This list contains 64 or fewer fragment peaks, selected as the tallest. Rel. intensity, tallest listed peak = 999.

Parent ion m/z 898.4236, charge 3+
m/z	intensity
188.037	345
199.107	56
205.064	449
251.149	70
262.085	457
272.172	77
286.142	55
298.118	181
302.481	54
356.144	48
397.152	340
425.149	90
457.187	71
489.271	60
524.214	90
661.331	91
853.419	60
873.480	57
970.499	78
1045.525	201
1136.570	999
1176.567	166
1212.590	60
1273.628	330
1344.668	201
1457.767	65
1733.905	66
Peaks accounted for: {"y_12": 1136.570, "b_3": 262.085, "b_2": 205.064, "a_4": 397.152, "y_13": 1273.628, "y_14": 1344.668, "b_5-CH4SO": 524.214, "b_4": 425.149, "y_9": 853.419}
Hits:
1) GM[Oxidation]GYYTGTIFELAHPSVSYSLGGGGR 0.90
Mods: oxidation on M2
Chemical formula: C120H177N31O38S
Monoisotopic mass: 2692.2592 Da
Mass error: -3.8 ppm
Matched intensity: 63%
Observed mass: 2692.249 Da
Likely interfering peptide: TPEEYMGDVIGDLNSR, charge 2, m/z 898.41; its peaks: b_2 199.107, y_6 661.331, y_8 873.480, y_10 1045.525, y_11 1176.567

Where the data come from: The sample under study is from Microbacterium sp. Sample conditions: strain: HG3. Enzymatic digestion was performed using trypsin. Instrument of acquisition: Q Exactive HF.